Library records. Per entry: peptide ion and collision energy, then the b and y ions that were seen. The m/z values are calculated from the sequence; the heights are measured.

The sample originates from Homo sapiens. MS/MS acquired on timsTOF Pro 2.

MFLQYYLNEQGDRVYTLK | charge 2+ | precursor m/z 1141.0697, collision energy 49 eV
279.116=26 (b2)
361.245=23 (y3)
392.200=55 (b3)
520.259=100 (b4)
524.308=11 (y4)
779.477=45 (y6)
1079.584=47 (y9)
1598.817=26 (y13)

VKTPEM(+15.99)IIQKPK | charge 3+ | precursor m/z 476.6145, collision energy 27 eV
228.171=61 (b2)
244.166=63 (y2)
372.261=12 (y3)
437.265=46 (y7++)
500.319=51 (y4)
501.786=45 (y8++)
550.313=69 (y9++)
555.314=92 (b5)
600.836=100 (y10++)
613.403=88 (y5)
664.884=64 (y11++)
702.349=55 (b6)
815.433=55 (b7)
873.523=60 (y7)
1099.618=25 (y9)

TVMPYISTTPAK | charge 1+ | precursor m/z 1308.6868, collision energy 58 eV
315.203=37 (y3)
416.250=18 (y4)
429.217=52 (b4)
517.298=67 (y5)
592.280=60 (b5)
604.330=70 (y6)
705.364=30 (b6)
717.414=100 (y7)
792.396=34 (b7)
977.530=85 (y9)
994.491=84 (b9)
1108.571=15 (y10)

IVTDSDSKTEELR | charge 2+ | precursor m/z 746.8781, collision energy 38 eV
213.160=46 (b2)
288.203=52 (y2)
314.207=42 (b3)
417.246=28 (y3)
429.234=35 (b4)
516.266=44 (b5)
546.288=31 (y4)
631.293=46 (b6)
647.336=31 (y5)
718.325=26 (b7)
775.431=66 (y6)
862.463=33 (y7)
947.468=6 (b9)
977.490=15 (y8)
1064.522=26 (y9)
1179.549=31 (y10)
1205.553=17 (b11)
1280.596=100 (y11)
1318.637=7 (b12)
1379.665=14 (y12)

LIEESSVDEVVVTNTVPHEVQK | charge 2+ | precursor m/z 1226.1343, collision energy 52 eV
275.171=14 (y2)
503.282=71 (y4)
572.293=100 (b5)
737.394=31 (y6)
836.462=31 (y7)
873.420=14 (b8)
937.510=41 (y8)
1002.463=63 (b9)
1152.601=49 (y10)
1200.599=30 (b11)
1251.669=16 (y11)
1350.738=14 (y12)
1514.758=14 (b14)
1578.849=86 (y14)
1693.875=17 (y15)